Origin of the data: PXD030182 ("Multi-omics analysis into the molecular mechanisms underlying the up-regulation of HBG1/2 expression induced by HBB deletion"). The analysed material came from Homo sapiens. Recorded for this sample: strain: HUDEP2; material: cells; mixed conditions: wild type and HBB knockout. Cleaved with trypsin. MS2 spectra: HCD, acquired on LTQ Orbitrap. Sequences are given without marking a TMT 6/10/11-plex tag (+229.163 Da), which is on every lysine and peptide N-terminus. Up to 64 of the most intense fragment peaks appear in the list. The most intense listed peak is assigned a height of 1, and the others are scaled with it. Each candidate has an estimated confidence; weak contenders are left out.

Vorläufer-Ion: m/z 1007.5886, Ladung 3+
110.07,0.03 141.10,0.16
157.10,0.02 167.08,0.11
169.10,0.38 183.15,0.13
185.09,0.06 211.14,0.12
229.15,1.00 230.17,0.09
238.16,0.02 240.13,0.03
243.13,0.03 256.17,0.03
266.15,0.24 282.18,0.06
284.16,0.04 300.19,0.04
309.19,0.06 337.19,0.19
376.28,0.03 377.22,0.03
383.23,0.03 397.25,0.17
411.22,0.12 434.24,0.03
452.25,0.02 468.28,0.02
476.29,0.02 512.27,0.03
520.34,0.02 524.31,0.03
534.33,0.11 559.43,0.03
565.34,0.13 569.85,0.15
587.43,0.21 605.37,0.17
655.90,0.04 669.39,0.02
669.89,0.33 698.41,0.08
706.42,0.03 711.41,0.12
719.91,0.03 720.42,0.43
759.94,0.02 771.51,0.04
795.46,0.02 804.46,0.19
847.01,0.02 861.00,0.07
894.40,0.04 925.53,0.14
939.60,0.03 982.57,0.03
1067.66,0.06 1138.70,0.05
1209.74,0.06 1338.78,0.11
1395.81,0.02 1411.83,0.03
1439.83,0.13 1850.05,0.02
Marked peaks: 141.10 -> internal PA-CO, 157.10 -> internal PS-CO, 167.08 -> internal PS-H2O, 169.10 -> internal PA, 185.09 -> internal PS, 211.14 -> y2-H2O, 229.15 -> y2, 230.17 -> tag ion, 240.13 -> internal APA, 243.13 -> internal LE, 266.15 -> internal PAP, 282.18 -> y3-H2O, 284.16 -> internal PSV, 300.19 -> y3, 337.19 -> internal PAPA, 383.23 -> internal TPAL, 397.25 -> y4, 411.22 -> internal PALE, 434.24 -> internal PAPAP, 452.25 -> internal PSVPA, 468.28 -> y5, 524.31 -> internal PALEL, 534.33 -> b6 2+, 559.43 -> a1, 565.34 -> y6, 569.85 -> b7 2+, 587.43 -> b1, 605.37 -> b8 2+, 669.89 -> b9 2+, 711.41 -> b10-H2O 2+, 720.42 -> b10 2+, 759.94 -> b11-H2O 2+, 771.51 -> b3, 795.46 -> b12-H2O 2+, 804.46 -> b12 2+, 861.00 -> b13 2+, 925.53 -> b14 2+, 939.60 -> b5, 1067.66 -> b6, 1138.70 -> b7, 1209.74 -> b8, 1338.78 -> b9, 1411.83 -> a10, 1439.83 -> b10, 1850.05 -> b14
ID: KPSPAQAAETPALELPLPSVPAPAPL
Probability: 99%
Calculated mass: 3019.7364 Da
Matched intensity: 89%
Cleavages seen: 16 of 25
Order taken from the database: P2-S3, P4-A5, P11-A12, L15-V20, P25-L26